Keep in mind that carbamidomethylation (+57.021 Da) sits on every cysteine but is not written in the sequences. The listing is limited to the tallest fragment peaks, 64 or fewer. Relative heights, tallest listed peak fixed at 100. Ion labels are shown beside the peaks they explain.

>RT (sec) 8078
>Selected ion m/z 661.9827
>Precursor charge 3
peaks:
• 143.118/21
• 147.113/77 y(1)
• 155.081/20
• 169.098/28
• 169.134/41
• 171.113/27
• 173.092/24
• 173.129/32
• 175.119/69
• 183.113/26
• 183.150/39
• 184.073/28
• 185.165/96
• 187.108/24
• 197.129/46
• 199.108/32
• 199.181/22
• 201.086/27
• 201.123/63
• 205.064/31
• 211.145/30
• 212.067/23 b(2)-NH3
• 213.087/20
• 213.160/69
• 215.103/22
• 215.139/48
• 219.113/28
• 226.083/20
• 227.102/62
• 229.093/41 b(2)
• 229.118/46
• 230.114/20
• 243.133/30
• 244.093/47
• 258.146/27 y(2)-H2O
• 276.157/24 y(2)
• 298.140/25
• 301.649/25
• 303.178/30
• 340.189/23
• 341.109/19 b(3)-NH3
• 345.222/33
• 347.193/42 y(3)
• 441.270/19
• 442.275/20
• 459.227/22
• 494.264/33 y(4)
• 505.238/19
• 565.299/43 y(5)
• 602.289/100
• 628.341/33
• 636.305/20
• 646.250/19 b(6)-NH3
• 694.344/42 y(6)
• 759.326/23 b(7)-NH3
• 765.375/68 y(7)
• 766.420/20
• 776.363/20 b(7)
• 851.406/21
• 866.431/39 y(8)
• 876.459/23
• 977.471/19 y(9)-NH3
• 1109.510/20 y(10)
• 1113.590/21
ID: NNETGFLVDQTAEAFAEK - high
Monoisotopic mass: 1982.9222 Da
Mass error: +2.1 ppm
Source protein: Alpha-1,3/1,6-mannosyltransferase ALG2 (algn-2, Q19265)

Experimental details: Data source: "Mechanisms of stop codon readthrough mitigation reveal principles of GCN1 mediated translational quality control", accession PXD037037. Species listed for the study: Caenorhabditis elegans and Homo sapiens. Enzyme: trypsin. The fragmentation method was HCD, and the measurements were made on Q Exactive HF.